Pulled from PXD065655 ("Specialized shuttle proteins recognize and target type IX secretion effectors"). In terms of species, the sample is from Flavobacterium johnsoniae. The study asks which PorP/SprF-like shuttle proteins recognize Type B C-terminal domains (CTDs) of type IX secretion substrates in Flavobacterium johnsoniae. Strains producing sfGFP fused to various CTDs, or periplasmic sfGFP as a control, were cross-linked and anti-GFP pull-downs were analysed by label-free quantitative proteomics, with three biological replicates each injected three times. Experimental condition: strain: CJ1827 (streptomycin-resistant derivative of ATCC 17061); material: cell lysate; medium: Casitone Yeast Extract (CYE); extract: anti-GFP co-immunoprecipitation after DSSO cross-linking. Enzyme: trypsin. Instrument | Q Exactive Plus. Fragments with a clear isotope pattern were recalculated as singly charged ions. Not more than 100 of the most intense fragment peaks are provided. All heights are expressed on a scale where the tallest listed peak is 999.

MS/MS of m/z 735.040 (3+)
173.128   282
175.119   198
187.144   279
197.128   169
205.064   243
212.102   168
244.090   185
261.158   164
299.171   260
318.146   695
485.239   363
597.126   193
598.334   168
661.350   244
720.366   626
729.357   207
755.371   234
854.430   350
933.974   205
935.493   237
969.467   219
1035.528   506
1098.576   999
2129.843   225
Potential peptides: unidentified